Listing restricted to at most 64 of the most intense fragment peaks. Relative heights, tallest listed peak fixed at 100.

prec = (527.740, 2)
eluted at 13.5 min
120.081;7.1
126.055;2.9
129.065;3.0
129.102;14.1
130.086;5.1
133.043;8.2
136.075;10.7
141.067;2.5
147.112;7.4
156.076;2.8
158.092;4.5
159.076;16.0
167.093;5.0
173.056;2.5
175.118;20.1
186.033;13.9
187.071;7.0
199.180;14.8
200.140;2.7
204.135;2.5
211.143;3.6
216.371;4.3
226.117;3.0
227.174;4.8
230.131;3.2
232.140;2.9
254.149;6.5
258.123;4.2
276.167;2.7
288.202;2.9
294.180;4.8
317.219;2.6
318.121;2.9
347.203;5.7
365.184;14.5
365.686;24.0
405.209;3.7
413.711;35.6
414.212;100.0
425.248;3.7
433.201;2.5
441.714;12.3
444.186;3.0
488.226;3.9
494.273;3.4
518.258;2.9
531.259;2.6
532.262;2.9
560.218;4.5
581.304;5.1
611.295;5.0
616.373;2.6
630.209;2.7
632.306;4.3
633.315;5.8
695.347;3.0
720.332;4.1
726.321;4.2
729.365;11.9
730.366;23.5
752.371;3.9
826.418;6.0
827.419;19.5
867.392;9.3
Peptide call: GDRDYLC(+57.02)R
Probability: 0.85
Competing matches: none
Modifications: carbamidomethylation on C7 | Chemical formula: C42H67N15O15S | Calculated mass: 1053.4662 Da | Explained intensity: 15% | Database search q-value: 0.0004 | Measured neutral mass: 1053.465 Da | Order taken from the database: G1-D2, Y5-L6
What each peak is:
133.043 → immonium C(cam)
136.075 → immonium Y
158.092 → y1-NH3
173.056 → b2
175.118 → y1
318.121 → y2-NH3
433.201 → y6-NH3(2+)
441.714 → y6(2+)
444.186 → b4
611.295 → y4
720.332 → b6
726.321 → y5

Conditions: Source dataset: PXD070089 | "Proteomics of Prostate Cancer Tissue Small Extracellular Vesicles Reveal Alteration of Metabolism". Derived from Mus musculus. Experimental condition: material: prostate tissue small extracellular vesicles; extract: ultracentrifugation with iodixanol density cushion. Proteolysis: trypsin. The instrument was Q Exactive HF, and the fragmentation method was HCD.